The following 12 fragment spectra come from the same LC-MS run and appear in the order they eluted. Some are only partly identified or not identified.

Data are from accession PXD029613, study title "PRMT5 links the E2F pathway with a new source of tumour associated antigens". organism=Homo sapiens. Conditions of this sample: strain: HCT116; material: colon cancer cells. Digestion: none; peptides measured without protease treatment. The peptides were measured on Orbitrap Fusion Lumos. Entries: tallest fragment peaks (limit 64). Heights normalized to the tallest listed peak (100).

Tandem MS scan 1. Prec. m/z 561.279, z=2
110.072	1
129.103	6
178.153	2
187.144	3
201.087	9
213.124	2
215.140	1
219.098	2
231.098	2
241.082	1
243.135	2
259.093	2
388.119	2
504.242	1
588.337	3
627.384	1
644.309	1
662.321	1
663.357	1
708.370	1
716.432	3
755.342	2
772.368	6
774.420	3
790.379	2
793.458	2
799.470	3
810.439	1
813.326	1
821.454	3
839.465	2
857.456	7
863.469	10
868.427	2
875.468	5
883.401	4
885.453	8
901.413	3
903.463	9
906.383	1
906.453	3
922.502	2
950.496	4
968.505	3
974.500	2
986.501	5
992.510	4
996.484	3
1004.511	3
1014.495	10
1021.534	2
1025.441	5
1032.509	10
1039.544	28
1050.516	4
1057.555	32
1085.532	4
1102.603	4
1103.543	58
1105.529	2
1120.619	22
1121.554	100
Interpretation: EEM[Oxidation]KKQIEA (high)
Theoretical neutral mass: 1120.5434 Da | Protein: Copper-transporting ATPase 1 (ATP7A, Q04656)
Marked peaks:
110.072	1	?
129.103	6	?
178.153	2	?
187.144	3	?
201.087	9	y2-H2O
213.124	2	?
215.140	1	?
219.098	2	y2
231.098	2	a2
241.082	1	b2-H2O
243.135	2	?
259.093	2	b2
388.119	2	b3-H2O
504.242	1	?
588.337	3	y5
627.384	1	?
644.309	1	b5-H2O
662.321	1	b5
663.357	1	?
708.370	1	?
716.432	3	y6
755.342	2	?
772.368	6	b6-H2O
774.420	3	?
790.379	2	b6
793.458	2	?
799.470	3	y7-CH4SO
810.439	1	?
813.326	1	?
821.454	3	?
839.465	2	b7-CH4SO
857.456	7	?
863.469	10	y7
868.427	2	?
875.468	5	a7
883.401	4	?
885.453	8	b7-H2O
901.413	3	?
903.463	9	b7
906.383	1	?
906.453	3	?
922.502	2	?
950.496	4	?
968.505	3	b8-CH4SO
974.500	2	y8-H2O
986.501	5	?
992.510	4	y8
996.484	3	?
1004.511	3	a8
1014.495	10	b8-H2O
1021.534	2	?
1025.441	5	?
1032.509	10	b8
1039.544	28	?
1050.516	4	?
1057.555	32	?
1085.532	4	?
1102.603	4	?
1103.543	58	?
1105.529	2	?
1120.619	22	?
1121.554	100	parent

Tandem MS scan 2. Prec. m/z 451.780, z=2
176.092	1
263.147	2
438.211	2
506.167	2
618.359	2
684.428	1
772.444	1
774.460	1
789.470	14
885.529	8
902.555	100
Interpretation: KRGSVRSL (fairly high)
Theoretical neutral mass: 901.5457 Da | Protein: SRC kinase signaling inhibitor 1 (SRCIN1, Q9C0H9)
Marked peaks:
176.092	1	?
263.147	2	?
438.211	2	?
506.167	2	?
618.359	2	y6
684.428	1	b6
772.444	1	?
774.460	1	y7
789.470	14	?
885.529	8	?
902.555	100	parent

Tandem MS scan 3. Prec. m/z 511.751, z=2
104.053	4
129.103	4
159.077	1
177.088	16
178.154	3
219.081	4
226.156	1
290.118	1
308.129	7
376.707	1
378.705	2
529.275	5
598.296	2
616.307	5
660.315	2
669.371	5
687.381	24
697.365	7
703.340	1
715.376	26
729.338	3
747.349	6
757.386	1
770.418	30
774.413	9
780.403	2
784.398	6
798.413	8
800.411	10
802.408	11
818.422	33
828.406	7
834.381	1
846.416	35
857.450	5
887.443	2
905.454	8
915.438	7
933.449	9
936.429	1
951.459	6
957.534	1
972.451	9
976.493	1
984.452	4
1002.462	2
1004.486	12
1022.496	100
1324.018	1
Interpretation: REKDSVMSA (high)
Theoretical neutral mass: 1021.4862 Da | Protein: Large ribosomal subunit protein uL10m (MRPL10, Q7Z7H8)
Marked peaks:
104.053	4	M immonium
129.103	4	?
159.077	1	y2-H2O
177.088	16	y2
178.154	3	?
219.081	4	?
226.156	1	?
290.118	1	y3-H2O
308.129	7	y3
376.707	1	?
378.705	2	?
529.275	5	b4
598.296	2	b5-H2O
616.307	5	b5
660.315	2	?
669.371	5	?
687.381	24	a6
697.365	7	b6-H2O
703.340	1	?
715.376	26	b6
729.338	3	?
747.349	6	?
757.386	1	?
770.418	30	?
774.413	9	?
780.403	2	?
784.398	6	?
798.413	8	?
800.411	10	?
802.408	11	?
818.422	33	a7
828.406	7	b7-H2O
834.381	1	?
846.416	35	b7
857.450	5	?
887.443	2	?
905.454	8	a8
915.438	7	b8-H2O
933.449	9	b8
936.429	1	?
951.459	6	?
957.534	1	?
972.451	9	?
976.493	1	?
984.452	4	?
1002.462	2	?
1004.486	12	?
1022.496	100	parent
1324.018	1	?

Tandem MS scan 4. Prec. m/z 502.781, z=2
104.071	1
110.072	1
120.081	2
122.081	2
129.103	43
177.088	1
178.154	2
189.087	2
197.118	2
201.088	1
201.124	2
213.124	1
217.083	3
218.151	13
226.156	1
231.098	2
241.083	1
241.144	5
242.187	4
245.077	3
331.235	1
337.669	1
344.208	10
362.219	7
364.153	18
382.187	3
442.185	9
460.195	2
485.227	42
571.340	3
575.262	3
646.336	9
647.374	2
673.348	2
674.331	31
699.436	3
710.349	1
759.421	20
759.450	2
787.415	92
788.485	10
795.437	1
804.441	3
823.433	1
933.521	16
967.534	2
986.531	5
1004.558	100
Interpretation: SEMRAVIKA (fairly high)
Theoretical neutral mass: 1003.5485 Da | Protein: Protein polybromo-1 (PBRM1, Q86U86)
Marked peaks:
104.071	1	?
110.072	1	?
120.081	2	?
122.081	2	?
129.103	43	?
177.088	1	?
178.154	2	?
189.087	2	a2
197.118	2	?
201.088	1	?
201.124	2	y2-NH3
213.124	1	?
217.083	3	b2
218.151	13	y2
226.156	1	?
231.098	2	?
241.083	1	?
241.144	5	?
242.187	4	?
245.077	3	?
331.235	1	y3
337.669	1	b6 2+
344.208	10	?
362.219	7	?
364.153	18	?
382.187	3	?
442.185	9	?
460.195	2	?
485.227	42	?
571.340	3	?
575.262	3	b5
646.336	9	a6
647.374	2	?
673.348	2	?
674.331	31	b6
699.436	3	?
710.349	1	?
759.421	20	a7
759.450	2	?
787.415	92	b7
788.485	10	y7
795.437	1	?
804.441	3	?
823.433	1	?
933.521	16	?
967.534	2	?
986.531	5	?
1004.558	100	parent

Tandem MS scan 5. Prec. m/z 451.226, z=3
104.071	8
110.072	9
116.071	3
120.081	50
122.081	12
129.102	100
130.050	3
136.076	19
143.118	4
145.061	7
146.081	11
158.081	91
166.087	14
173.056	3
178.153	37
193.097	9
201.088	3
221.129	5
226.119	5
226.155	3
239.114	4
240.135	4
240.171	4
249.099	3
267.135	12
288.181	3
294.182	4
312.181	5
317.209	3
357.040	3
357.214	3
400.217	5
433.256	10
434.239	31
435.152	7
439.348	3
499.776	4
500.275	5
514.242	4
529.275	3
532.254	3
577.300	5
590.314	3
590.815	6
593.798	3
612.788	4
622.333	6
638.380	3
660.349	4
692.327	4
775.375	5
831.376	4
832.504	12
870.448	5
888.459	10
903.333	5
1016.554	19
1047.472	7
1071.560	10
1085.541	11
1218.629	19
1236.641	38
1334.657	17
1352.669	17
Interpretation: DGYKLDKQHTF (high)
Theoretical neutral mass: 1350.6568 Da | Protein: Eukaryotic translation initiation factor 3 subunit B (EIF3B, P55884)
Marked peaks:
104.071	8	?
110.072	9	H immonium
116.071	3	?
120.081	50	F immonium
122.081	12	?
129.102	100	?
130.050	3	?
136.076	19	Y immonium
143.118	4	?
145.061	7	a2
146.081	11	?
158.081	91	?
166.087	14	y1
173.056	3	b2
178.153	37	?
193.097	9	?
201.088	3	?
221.129	5	?
226.119	5	?
226.155	3	?
239.114	4	?
240.135	4	?
240.171	4	?
249.099	3	?
267.135	12	y2
288.181	3	?
294.182	4	?
312.181	5	?
317.209	3	?
357.040	3	?
357.214	3	int. KLD
400.217	5	?
433.256	10	?
434.239	31	?
435.152	7	?
439.348	3	?
499.776	4	y8-H2O 2+
500.275	5	?
514.242	4	y4-H2O
529.275	3	?
532.254	3	y4
577.300	5	b5
590.314	3	y9 2+
590.815	6	?
593.798	3	b10 2+
612.788	4	?
622.333	6	?
638.380	3	?
660.349	4	y5
692.327	4	b6
775.375	5	y6
831.376	4	?
832.504	12	?
870.448	5	y7-H2O
888.459	10	y7
903.333	5	?
1016.554	19	y8
1047.472	7	?
1071.560	10	?
1085.541	11	b9
1218.629	19	y10-H2O
1236.641	38	y10
1334.657	17	?
1352.669	17	?

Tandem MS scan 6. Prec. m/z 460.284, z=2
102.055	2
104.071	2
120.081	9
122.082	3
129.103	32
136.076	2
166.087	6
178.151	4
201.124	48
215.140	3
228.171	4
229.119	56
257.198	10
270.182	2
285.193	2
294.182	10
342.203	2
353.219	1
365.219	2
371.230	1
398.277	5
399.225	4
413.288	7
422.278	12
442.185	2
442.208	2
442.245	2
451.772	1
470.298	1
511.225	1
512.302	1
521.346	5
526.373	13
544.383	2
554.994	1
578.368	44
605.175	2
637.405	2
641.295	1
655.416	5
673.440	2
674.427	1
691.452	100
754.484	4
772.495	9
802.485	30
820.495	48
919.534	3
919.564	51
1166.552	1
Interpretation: VEIGVKKF (high)
Theoretical neutral mass: 918.5539 Da | Protein: Deoxyribonuclease TATDN1 (TATDN1, Q6P1N9)
Marked peaks:
102.055	2	E immonium
104.071	2	?
120.081	9	F immonium
122.082	3	?
129.103	32	?
136.076	2	?
166.087	6	y1
178.151	4	?
201.124	48	a2
215.140	3	?
228.171	4	int. VK
229.119	56	b2
257.198	10	int. KK
270.182	2	int. IGV
285.193	2	int. GVK
294.182	10	y2
342.203	2	b3
353.219	1	?
365.219	2	?
371.230	1	a4
398.277	5	int. IGVK
399.225	4	b4
413.288	7	int. GVKK
422.278	12	y3
442.185	2	?
442.208	2	?
442.245	2	?
451.772	1	parent-NH3 2+
470.298	1	?
511.225	1	?
512.302	1	?
521.346	5	y4
526.373	13	?
544.383	2	?
554.994	1	?
578.368	44	y5
605.175	2	?
637.405	2	?
641.295	1	?
655.416	5	?
673.440	2	?
674.427	1	y6-NH3
691.452	100	y6
754.484	4	b7
772.495	9	?
802.485	30	y7-H2O
820.495	48	y7
919.534	3	?
919.564	51	parent
1166.552	1	?

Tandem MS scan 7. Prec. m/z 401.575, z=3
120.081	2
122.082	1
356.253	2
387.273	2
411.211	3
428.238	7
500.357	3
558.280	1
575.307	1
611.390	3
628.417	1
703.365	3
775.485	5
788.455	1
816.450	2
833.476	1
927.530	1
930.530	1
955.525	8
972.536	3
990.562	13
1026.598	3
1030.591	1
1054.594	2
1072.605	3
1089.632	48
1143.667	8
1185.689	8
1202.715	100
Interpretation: RRDFQIRVL (high)
Theoretical neutral mass: 1201.7044 Da | Protein: Myb-binding protein 1A (MYBBP1A, Q9BQG0)
Marked peaks:
120.081	2	F immonium
122.082	1	?
356.253	2	?
387.273	2	y3
411.211	3	b3-NH3
428.238	7	b3
500.357	3	y4
558.280	1	b4-NH3
575.307	1	b4
611.390	3	y5-NH3
628.417	1	y5
703.365	3	b5
775.485	5	y6
788.455	1	a6
816.450	2	b6
833.476	1	?
927.530	1	?
930.530	1	?
955.525	8	b7-NH3
972.536	3	?
990.562	13	?
1026.598	3	?
1030.591	1	?
1054.594	2	b8-NH3
1072.605	3	?
1089.632	48	?
1143.667	8	?
1185.689	8	?
1202.715	100	parent

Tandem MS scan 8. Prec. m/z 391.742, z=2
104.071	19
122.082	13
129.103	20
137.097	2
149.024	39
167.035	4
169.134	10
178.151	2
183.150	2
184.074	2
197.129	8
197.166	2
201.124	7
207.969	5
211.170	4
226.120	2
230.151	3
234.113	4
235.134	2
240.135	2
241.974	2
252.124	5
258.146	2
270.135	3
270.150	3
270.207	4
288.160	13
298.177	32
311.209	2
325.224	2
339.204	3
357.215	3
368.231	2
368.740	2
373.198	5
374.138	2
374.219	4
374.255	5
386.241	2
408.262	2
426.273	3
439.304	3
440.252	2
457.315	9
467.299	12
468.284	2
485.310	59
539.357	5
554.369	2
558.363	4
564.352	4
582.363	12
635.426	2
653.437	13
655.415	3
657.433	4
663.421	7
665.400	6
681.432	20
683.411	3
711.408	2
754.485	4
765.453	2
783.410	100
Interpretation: unassigned

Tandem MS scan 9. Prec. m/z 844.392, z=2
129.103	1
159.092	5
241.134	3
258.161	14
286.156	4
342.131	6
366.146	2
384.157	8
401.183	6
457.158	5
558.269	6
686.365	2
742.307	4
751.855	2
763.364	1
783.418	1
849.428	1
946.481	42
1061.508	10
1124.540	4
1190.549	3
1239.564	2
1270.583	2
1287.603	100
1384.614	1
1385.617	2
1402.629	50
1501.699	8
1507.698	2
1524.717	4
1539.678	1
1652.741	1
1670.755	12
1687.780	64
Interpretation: WVDPEDPYKGYRY (high)
Theoretical neutral mass: 1686.7678 Da | Protein: Acetyl-CoA carboxylase 1 (ACACA, Q13085)
Marked peaks:
129.103	1	?
159.092	5	W immonium
241.134	3	?
258.161	14	a2
286.156	4	b2
342.131	6	int. DPE
366.146	2	?
384.157	8	?
401.183	6	b3
457.158	5	int. DPED
558.269	6	y4
686.365	2	y5
742.307	4	b6
751.855	2	?
763.364	1	?
783.418	1	?
849.428	1	y6
946.481	42	y7
1061.508	10	y8
1124.540	4	?
1190.549	3	y9
1239.564	2	?
1270.583	2	y10-NH3
1287.603	100	y10
1384.614	1	y11-H2O
1385.617	2	y11-NH3
1402.629	50	y11
1501.699	8	y12
1507.698	2	?
1524.717	4	?
1539.678	1	?
1652.741	1	?
1670.755	12	?
1687.780	64	parent

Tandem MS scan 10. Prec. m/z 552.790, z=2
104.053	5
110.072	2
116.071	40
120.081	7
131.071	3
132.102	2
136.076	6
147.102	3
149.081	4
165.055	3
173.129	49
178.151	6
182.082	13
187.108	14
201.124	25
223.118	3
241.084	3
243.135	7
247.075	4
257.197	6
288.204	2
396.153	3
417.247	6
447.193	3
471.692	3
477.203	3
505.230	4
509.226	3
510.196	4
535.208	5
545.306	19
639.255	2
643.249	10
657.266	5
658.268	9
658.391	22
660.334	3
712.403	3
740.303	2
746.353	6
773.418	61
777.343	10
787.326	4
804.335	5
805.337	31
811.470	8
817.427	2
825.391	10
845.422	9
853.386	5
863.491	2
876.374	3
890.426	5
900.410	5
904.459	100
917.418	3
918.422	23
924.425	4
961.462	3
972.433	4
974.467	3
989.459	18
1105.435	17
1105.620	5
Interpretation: SLMDLQERL (high)
Theoretical neutral mass: 1103.5645 Da | Protein: Stromal interaction molecule 2 (STIM2, Q9P246)
Marked peaks:
104.053	5	M immonium
110.072	2	?
116.071	40	?
120.081	7	?
131.071	3	?
132.102	2	y1
136.076	6	?
147.102	3	?
149.081	4	?
165.055	3	?
173.129	49	a2
178.151	6	?
182.082	13	?
187.108	14	?
201.124	25	b2
223.118	3	?
241.084	3	?
243.135	7	?
247.075	4	int. MD
257.197	6	?
288.204	2	y2
396.153	3	?
417.247	6	y3
447.193	3	b4
471.692	3	?
477.203	3	?
505.230	4	?
509.226	3	?
510.196	4	?
535.208	5	?
545.306	19	y4
639.255	2	?
643.249	10	?
657.266	5	?
658.268	9	?
658.391	22	y5
660.334	3	?
712.403	3	?
740.303	2	?
746.353	6	?
773.418	61	y6
777.343	10	?
787.326	4	?
804.335	5	?
805.337	31	?
811.470	8	?
817.427	2	?
825.391	10	?
845.422	9	?
853.386	5	?
863.491	2	?
876.374	3	?
890.426	5	?
900.410	5	?
904.459	100	y7
917.418	3	?
918.422	23	?
924.425	4	?
961.462	3	?
972.433	4	?
974.467	3	?
989.459	18	?
1105.435	17	?
1105.620	5	?

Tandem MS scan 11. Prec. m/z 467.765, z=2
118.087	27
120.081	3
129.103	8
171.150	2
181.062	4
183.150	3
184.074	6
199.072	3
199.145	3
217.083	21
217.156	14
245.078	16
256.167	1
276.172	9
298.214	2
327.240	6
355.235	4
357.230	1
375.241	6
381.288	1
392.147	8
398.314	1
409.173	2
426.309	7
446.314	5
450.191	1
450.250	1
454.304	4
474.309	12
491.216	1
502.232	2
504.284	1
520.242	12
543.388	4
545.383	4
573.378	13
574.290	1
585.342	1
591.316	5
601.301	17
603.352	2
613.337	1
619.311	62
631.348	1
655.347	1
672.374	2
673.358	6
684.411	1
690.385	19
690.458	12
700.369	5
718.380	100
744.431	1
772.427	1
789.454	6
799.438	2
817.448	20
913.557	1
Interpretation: DEFKVVVV (high)
Theoretical neutral mass: 933.5171 Da
Marked peaks:
118.087	27	y1
120.081	3	F immonium
129.103	8	?
171.150	2	?
181.062	4	?
183.150	3	?
184.074	6	?
199.072	3	?
199.145	3	y2-H2O
217.083	21	a2
217.156	14	y2
245.078	16	b2
256.167	1	?
276.172	9	int. FK
298.214	2	y3-H2O
327.240	6	int. KVV
355.235	4	?
357.230	1	?
375.241	6	int. FKV
381.288	1	?
392.147	8	b3
398.314	1	?
409.173	2	?
426.309	7	int. KVVV
446.314	5	?
450.191	1	?
450.250	1	?
454.304	4	?
474.309	12	int. FKVV
491.216	1	?
502.232	2	b4-H2O
504.284	1	int. EFKV
520.242	12	b4
543.388	4	y5
545.383	4	?
573.378	13	?
574.290	1	?
585.342	1	?
591.316	5	a5
601.301	17	b5-H2O
603.352	2	?
613.337	1	?
619.311	62	b5
631.348	1	?
655.347	1	?
672.374	2	?
673.358	6	?
684.411	1	?
690.385	19	a6
690.458	12	y6
700.369	5	b6-H2O
718.380	100	b6
744.431	1	?
772.427	1	?
789.454	6	a7
799.438	2	b7-H2O
817.448	20	b7
913.557	1	?

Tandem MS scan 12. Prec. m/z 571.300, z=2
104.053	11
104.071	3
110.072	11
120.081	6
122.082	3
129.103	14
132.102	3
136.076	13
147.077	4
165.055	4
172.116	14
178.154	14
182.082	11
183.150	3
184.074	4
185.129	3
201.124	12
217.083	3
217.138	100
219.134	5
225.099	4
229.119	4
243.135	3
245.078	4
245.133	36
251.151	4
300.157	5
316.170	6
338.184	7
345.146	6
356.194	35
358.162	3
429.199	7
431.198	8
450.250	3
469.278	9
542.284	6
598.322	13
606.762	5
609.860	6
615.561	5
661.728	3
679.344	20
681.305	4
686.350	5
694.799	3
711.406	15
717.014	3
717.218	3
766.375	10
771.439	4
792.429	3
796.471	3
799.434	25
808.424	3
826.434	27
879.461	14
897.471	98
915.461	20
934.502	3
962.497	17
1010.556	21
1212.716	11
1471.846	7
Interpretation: MLADIEIHSI (high)
Theoretical neutral mass: 1140.5849 Da | Protein: Phosphorylase b kinase regulatory subunit alpha, skeletal muscle isoform (PHKA1, P46020)
Marked peaks:
104.053	11	M immonium
104.071	3	?
110.072	11	H immonium
120.081	6	?
122.082	3	?
129.103	14	?
132.102	3	y1
136.076	13	?
147.077	4	?
165.055	4	?
172.116	14	?
178.154	14	?
182.082	11	?
183.150	3	?
184.074	4	?
185.129	3	int. LA
201.124	12	y2-H2O
217.083	3	?
217.138	100	a2
219.134	5	y2
225.099	4	int. HS
229.119	4	int. DI
243.135	3	int. IE
245.078	4	?
245.133	36	b2
251.151	4	int. IH
300.157	5	int. LAD
316.170	6	b3
338.184	7	y3-H2O
345.146	6	?
356.194	35	y3
358.162	3	int. DIE
429.199	7	int. ADIE
431.198	8	b4
450.250	3	?
469.278	9	y4
542.284	6	?
598.322	13	y5
606.762	5	?
609.860	6	?
615.561	5	?
661.728	3	?
679.344	20	?
681.305	4	?
686.350	5	?
694.799	3	?
711.406	15	y6
717.014	3	?
717.218	3	?
766.375	10	?
771.439	4	?
792.429	3	?
796.471	3	?
799.434	25	?
808.424	3	y7-H2O
826.434	27	y7
879.461	14	y8-H2O
897.471	98	y8
915.461	20	?
934.502	3	?
962.497	17	?
1010.556	21	y9
1212.716	11	?
1471.846	7	?